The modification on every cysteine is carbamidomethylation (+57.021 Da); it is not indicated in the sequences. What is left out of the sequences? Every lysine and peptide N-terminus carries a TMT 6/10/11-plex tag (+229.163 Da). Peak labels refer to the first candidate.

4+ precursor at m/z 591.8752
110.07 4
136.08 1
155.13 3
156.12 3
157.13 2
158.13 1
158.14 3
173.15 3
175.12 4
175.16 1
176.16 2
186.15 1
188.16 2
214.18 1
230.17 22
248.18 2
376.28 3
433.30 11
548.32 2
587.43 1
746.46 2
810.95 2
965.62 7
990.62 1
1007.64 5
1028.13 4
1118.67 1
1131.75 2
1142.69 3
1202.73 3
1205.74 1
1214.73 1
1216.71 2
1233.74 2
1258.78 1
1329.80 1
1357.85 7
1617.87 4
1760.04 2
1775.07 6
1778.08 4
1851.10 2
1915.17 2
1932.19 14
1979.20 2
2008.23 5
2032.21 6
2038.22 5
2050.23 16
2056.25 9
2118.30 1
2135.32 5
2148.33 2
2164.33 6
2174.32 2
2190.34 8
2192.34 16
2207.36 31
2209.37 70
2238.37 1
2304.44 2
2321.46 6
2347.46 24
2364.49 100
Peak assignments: 376.28: y1; 433.30: y2; 548.32: y3; 1131.75: y6; 1357.85: y8; 1778.08: y11; 587.43: b1; 1007.64: b4; 1233.74: b6; 1932.19: b10; 1760.04: y11-H2O; 990.62: b4-NH3; 1216.71: b6-NH3; 1329.80: b7-NH3; 1915.17: b10-NH3; 1205.74: a6; 2364.49: parent; 136.08: Y immonium; 230.17: whole tag
Suggested sequence: KTYRPELIKDGK, probable
Modifications: only the fixed ones
Precursor error: +0.2 ppm
Share of listed intensity explained: 39%
Backbone bonds with an ion: 6 of 11
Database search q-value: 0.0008
Source protein: D-aminoacyl-tRNA deacylase 1 (DTD1, Q8TEA8)
Protein's organism: Homo sapiens
Precursor neutral mass: 2363.472 Da
Order not shown by the fragments: T2-R4, P5-E6, L7-K9

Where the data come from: The sample material stems from Homo sapiens. Recorded for this sample: strain: iPSC line with NKX2-1 GFP and SFTPC tdTomato reporters; material: iPSC-derived alveolar epithelial type 2 cells; genotype: doxycycline-inducible KRAS G12D in AAVS1; extract: whole proteome; tmt mix: doxycycline vs vehicle. Proteins were proteolysed with trypsin. For these measurements the instrument was Q Exactive HF-X. Fragment m/z values are singly charged equivalents where a charge could be assigned, and as recorded otherwise.